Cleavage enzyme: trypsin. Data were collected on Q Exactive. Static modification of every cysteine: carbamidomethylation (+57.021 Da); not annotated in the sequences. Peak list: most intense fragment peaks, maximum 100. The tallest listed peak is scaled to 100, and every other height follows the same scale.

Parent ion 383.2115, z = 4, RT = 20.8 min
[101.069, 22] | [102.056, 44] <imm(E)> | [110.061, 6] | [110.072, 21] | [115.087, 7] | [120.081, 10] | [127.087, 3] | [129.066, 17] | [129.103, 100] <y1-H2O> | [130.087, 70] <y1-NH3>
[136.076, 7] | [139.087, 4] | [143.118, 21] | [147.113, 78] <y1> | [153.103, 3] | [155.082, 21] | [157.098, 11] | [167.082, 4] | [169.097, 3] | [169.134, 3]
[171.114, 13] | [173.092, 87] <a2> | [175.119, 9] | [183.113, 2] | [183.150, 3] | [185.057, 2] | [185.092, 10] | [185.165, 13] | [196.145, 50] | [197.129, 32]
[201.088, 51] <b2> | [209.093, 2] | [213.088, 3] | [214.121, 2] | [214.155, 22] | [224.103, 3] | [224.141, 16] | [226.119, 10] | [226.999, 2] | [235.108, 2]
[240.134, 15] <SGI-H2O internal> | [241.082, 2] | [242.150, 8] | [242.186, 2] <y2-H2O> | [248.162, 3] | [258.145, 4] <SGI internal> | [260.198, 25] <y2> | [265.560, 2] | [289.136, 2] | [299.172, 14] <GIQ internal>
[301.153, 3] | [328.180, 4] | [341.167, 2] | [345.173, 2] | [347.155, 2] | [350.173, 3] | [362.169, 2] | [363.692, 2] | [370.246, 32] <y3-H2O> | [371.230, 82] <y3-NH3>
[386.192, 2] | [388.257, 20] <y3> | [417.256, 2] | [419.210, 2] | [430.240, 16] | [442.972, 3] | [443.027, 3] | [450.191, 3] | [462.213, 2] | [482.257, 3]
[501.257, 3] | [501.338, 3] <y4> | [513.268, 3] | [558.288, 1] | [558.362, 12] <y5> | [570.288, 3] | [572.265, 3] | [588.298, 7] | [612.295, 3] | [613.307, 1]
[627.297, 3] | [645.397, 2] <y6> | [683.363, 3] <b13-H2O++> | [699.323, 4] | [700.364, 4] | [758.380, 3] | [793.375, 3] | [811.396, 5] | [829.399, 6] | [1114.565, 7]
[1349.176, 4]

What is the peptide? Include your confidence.
AEEKKDSPSGIQIK, probability 0.99

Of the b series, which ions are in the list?
b2.